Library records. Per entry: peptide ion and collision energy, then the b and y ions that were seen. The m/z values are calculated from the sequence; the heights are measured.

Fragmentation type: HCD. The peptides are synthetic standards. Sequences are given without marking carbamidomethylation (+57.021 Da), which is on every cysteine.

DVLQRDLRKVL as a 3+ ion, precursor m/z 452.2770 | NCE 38
570.86: 100.0 (y9^2+)
514.32: 52.8 (y8^2+)
132.10: 23.3 (y1)
727.37: 20.1 (b6)
628.45: 18.9 (y5)
314.73: 15.5 (y5^2+)
515.37: 15.4 (y4)
562.83: 15.1 (b9^2+)
215.10: 12.3 (b2)
612.35: 10.3 (b5)
620.40: 6.9 (y10^2+)
743.48: 6.6 (y6)
450.29: 4.4 (y7^2+)
231.17: 4.1 (y2)
359.27: 2.9 (y3)
372.24: 2.8 (y6^2+)

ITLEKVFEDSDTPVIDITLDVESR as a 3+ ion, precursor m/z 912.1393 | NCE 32
1047.53: 100.0 (y9)
819.42: 93.5 (y7)
1160.62: 72.3 (y10)
932.50: 42.5 (y8)
1378.67: 38.3 (b12)
1356.74: 37.0 (y12)
490.26: 33.1 (y4)
605.29: 31.4 (y5)
718.37: 29.8 (y6)
215.14: 28.4 (b2)
262.15: 26.2 (y2)
175.12: 24.6 (y1)
684.43: 22.0 (b6)
831.50: 21.8 (b7)
678.87: 20.5 (y12^2+)
1259.68: 20.0 (y11)

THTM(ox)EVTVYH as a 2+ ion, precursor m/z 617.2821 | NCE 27
156.08: 100.0 (y1)
239.11: 93.9 (b2)
995.45: 62.3 (y8)
319.14: 48.9 (y2)
566.76: 29.5 (y9^2+)
1078.49: 27.8 (b9)
915.42: 23.9 (b8)
340.16: 17.6 (b3)
894.40: 13.8 (y7)
715.31: 12.3 (b6)
519.26: 11.7 (y4)
816.36: 11.0 (b7)
616.24: 7.6 (b5)
747.37: 7.4 (y6)
418.21: 7.4 (y3)
618.32: 6.8 (y5)
487.20: 3.7 (b4)
498.23: 1.3 (y8^2+)
408.68: 1.2 (b7^2+)

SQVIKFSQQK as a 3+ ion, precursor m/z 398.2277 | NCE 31
637.33: 100.0 (y5)
765.43: 76.1 (y6)
216.10: 71.2 (b2)
383.22: 50.7 (y6^2+)
490.26: 45.5 (y4)
489.29: 26.0 (y8^2+)
439.76: 24.8 (y7^2+)
147.11: 17.2 (y1)
275.17: 12.6 (y2)
878.51: 12.6 (y7)
315.17: 9.0 (b3)
319.17: 6.6 (y5^2+)
403.23: 4.6 (y3)
703.41: 3.1 (b6)

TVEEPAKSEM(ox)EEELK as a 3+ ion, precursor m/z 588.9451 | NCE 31
653.81: 100.0 (y11^2+)
782.86: 86.0 (y13^2+)
201.12: 41.0 (b2)
718.33: 20.3 (y12^2+)
147.11: 18.3 (y1)
1010.43: 11.8 (y8)
260.20: 9.6 (y2)
569.77: 9.5 (y9^2+)
330.17: 8.0 (b3)
832.39: 7.4 (y14^2+)

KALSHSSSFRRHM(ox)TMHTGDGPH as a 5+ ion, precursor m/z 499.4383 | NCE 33
156.08: 100.0 (y1)
482.20: 50.6 (y5)
310.15: 39.4 (y3)
727.65: 38.4 (y19^3+)
583.25: 27.0 (y6)
652.96: 18.7 (y17^3+)
637.65: 17.7 (b16^3+)
292.13: 16.0 (y6^2+)
425.18: 15.4 (y4)
253.13: 13.6 (y2)
698.64: 9.7 (y18^3+)
200.14: 7.2 (b2)

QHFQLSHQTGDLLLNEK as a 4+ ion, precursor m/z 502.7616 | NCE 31
503.28: 100.0 (y4)
640.29: 36.7 (b11^2+)
390.20: 25.0 (y3)
616.37: 22.2 (y5)
582.78: 9.4 (b10^2+)
147.11: 8.7 (y1)
276.16: 8.3 (y2)
308.69: 6.0 (y5^2+)
266.12: 5.9 (b2)
413.19: 3.7 (b3)
252.14: 3.4 (y4^2+)
554.27: 3.3 (b9^2+)
503.75: 1.6 (b8^2+)
878.43: 1.4 (b7)
729.45: 1.3 (y6)
439.72: 1.3 (b7^2+)

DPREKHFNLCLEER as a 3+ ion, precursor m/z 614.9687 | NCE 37
706.32: 100.0 (y5)
175.12: 87.5 (y1)
304.16: 72.2 (y2)
819.40: 66.6 (y6)
546.29: 62.2 (y4)
933.45: 54.5 (y7)
1080.51: 26.6 (y8)
433.20: 26.0 (y3)
455.73: 15.3 (b7^2+)
609.29: 9.2 (y9^2+)
569.29: 5.5 (b9^2+)
410.21: 4.2 (y6^2+)
910.45: 4.0 (b7)
353.66: 3.9 (y5^2+)
213.09: 3.5 (b2)
626.33: 3.0 (b5)
763.38: 2.7 (b6)